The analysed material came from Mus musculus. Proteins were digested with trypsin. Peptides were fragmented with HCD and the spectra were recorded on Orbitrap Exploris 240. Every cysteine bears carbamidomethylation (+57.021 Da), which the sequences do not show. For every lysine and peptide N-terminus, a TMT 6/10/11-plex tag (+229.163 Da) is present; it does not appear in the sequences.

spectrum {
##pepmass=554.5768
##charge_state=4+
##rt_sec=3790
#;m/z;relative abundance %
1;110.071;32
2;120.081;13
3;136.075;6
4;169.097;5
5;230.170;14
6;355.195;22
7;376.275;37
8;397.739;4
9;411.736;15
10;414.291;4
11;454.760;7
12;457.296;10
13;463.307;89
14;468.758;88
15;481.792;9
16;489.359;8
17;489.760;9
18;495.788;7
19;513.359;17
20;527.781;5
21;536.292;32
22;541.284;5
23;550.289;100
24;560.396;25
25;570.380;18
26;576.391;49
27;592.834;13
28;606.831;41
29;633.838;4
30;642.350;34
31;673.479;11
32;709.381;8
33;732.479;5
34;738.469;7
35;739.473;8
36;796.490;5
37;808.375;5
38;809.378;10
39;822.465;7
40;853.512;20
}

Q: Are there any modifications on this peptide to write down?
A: No, there is none to report.

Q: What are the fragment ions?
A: 376.275: y1 +K | 463.307: y2 +S | 576.391: y3 +L | 732.479: y5 +GV | 454.760: y15++++ | 457.296: b3 +VAG | 709.381: b5 +HD | 355.195: b5++ | 822.465: b6 +I | 411.736: b6++ | 468.758: b7++ +N | 550.289: b8++ +Y | 606.831: b9++ +L | 642.350: b10++ +A | 541.284: b8-H2O++ | 633.838: b10-NH3++ | 110.071: imm H | 136.075: imm Y | 230.170: cleaved tag

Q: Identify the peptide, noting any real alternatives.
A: VAGHDINYLALSGVLSK
Match probability: 99%